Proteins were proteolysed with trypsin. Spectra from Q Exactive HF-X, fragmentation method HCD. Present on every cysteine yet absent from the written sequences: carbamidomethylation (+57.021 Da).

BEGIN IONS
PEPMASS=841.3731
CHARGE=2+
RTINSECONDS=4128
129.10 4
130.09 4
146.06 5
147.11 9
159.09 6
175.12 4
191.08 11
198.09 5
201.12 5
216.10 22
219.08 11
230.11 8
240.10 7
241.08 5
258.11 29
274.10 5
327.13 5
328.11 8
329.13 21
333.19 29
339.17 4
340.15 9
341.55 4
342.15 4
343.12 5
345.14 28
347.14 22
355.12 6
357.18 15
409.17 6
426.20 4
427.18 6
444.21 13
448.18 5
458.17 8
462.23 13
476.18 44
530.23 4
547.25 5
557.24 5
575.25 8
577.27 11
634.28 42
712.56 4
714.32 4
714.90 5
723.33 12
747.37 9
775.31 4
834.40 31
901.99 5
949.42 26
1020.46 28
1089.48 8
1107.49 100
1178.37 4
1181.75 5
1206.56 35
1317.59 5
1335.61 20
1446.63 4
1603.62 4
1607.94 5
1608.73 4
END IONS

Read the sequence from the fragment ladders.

Since the precursor at m/z 841.3731 has charge 2+, its neutral mass is 1680.732 Da.

The y-ion series, read from the C-terminus, with a start of 19.018 (water plus a proton):
y1 147.11: +128.09 = K
y2 333.19: +186.08 = W
y3 462.23: +129.04 = E
y4 577.27: +115.04 = D
y5 634.28: +57.01 = G
y6 747.37: +113.09 = L/I
y7 834.40: +87.03 = S
y8 949.42: +115.02 = D
y9 1020.46: +71.04 = A
y10 1107.49: +87.03 = S
y11 1206.56: +99.07 = V
y12 1335.61: +129.05 = E
Intact peptide (MH+) less the final y ion: 346.13 = a gap that could be C(+57.02) + W

b series, N-terminal residue first, counted from a proton (1.007):
b2 219.08: +218.07 = a gap that could be A + M(+15.99), or M + S
b3 347.14: +128.06 = Q
b4 476.18: +129.04 = E
b5 575.25: +99.07 = V

These singly charged ions give only part of the sequence: [gap 218.07]QEVSADSLGDEWK. Each L may be isoleucine.

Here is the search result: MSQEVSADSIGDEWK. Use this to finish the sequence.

218.07 Da is MS, whose residues add up to 218.073.
The peptide's calculated mass is 1680.730 Da.

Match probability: 0.99
Assignments: 129.10 -> y1-H2O, 130.09 -> y1-NH3, 147.11 -> y1, 159.09 -> imm(W), 191.08 -> a2, 198.09 -> int(SQ-H2O), 201.12 -> int(SI), 216.10 -> int(SQ), 219.08 -> b2, 230.11 -> int(QE-CO), 240.10 -> int(QE-H2O), 258.11 -> int(QE), 274.10 -> int(SAD), 327.13 -> int(SQE-H2O), 329.13 -> b3-H2O, 333.19 -> y2, 339.17 -> int(QEV-H2O), 345.14 -> int(SQE), 347.14 -> b3, 357.18 -> int(QEV), 444.21 -> int(SQEV), 448.18 -> a4, 458.17 -> b4-H2O, 462.23 -> y3, 476.18 -> b4, 547.25 -> a5, 557.24 -> b5-H2O, 575.25 -> b5, 577.27 -> y4, 634.28 -> y5, 723.33 -> y13-H2O++, 747.37 -> y6, 834.40 -> y7, 949.42 -> y8, 1020.46 -> y9, 1089.48 -> y10-H2O, 1107.49 -> y10, 1206.56 -> y11, 1317.59 -> y12-H2O, 1335.61 -> y12, 1446.63 -> y13-NH3